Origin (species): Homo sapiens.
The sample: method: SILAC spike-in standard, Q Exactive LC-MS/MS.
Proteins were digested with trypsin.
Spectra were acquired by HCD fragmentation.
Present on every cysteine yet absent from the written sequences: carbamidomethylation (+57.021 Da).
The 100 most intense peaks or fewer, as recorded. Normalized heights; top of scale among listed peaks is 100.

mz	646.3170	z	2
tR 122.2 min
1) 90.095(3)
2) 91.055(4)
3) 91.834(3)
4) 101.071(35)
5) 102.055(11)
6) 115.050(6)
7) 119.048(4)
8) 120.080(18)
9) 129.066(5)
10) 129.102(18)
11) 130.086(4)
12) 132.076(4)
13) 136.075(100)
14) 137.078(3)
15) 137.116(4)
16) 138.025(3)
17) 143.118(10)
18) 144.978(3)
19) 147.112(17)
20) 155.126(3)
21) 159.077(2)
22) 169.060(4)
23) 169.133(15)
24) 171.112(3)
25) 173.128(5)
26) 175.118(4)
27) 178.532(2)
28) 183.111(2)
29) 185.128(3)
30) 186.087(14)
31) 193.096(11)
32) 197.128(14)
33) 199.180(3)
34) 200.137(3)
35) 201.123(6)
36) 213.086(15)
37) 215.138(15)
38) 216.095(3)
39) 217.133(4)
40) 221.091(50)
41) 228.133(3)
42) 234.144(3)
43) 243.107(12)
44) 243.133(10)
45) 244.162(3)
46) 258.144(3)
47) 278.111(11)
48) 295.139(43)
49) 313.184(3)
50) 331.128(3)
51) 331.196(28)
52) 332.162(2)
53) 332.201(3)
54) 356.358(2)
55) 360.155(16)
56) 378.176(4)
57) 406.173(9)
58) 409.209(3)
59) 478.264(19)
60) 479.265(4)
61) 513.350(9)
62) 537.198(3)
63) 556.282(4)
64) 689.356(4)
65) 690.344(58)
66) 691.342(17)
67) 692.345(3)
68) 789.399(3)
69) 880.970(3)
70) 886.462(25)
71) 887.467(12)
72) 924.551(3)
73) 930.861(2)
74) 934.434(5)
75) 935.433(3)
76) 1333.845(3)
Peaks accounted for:
101.071  immonium Q
115.050  internal GG
120.080  immonium F
129.102  y1-H2O
130.086  y1-NH3
136.075  immonium Y
137.078  immonium Y iso1
147.112  y1
169.133  internal PV-CO
186.087  internal GQ
193.096  a2
197.128  internal PV
213.086  internal PN(deam)
221.091  b2
234.144  y2
243.107  internal GGQ
278.111  b3
313.184  y3-H2O
331.196  y3
332.201  y3 iso1
360.155  internal PN(deam)F
378.176  a4
406.173  b4
409.209  internal PVPN(deam)
478.264  y4
479.265  y4 iso1
690.344  y6
691.342  y6 iso1
692.345  y6 iso2
886.462  y8
887.467  y8 iso1
Sequence: YGGQPVPN(deam)FPSK
Certainty: 0.99
Modified residues: deamidation on N8
Chemical formula: C60H86N14O18
Calculated mass: 1290.6245 Da
Bonds covered: 8 of 11
Taxon: Homo sapiens
Observed mass: 1290.619 Da